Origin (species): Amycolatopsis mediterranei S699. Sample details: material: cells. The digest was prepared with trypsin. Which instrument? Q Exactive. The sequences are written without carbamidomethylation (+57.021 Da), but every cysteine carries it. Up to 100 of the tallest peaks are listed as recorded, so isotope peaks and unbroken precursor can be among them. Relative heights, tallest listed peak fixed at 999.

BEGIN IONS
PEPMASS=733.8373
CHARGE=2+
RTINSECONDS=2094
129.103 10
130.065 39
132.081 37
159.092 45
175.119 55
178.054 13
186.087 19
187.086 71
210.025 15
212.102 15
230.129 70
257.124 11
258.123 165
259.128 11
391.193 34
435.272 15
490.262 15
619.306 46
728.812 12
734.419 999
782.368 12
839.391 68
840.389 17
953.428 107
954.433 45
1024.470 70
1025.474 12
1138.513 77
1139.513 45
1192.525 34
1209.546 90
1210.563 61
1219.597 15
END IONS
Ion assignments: 175.119 y1 | 391.193 y3 | 490.262 y4 | 619.306 y5 | 782.368 y6 | 839.391 y7 | 953.428 y8 | 1024.470 y9 | 1138.513 y10 | 1209.546 y11 | 258.123 b2 | 1192.525 y11-NH3 | 230.129 a2 | 186.087 AN internal | 257.124 ANA internal | 159.092 immonium W | 259.128 b2 M+1 | 840.389 y7 M+1 | 954.433 y8 M+1 | 1025.474 y9 M+1 | 1139.513 y10 M+1
Potential peptides:
* AWANANGYEVSER	confident, 99%
Mods: none | Mass error: +1.0 ppm | Explained intensity: 45% | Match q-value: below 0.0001 | Residues whose order the peaks leave open: A1-W2, S11-E12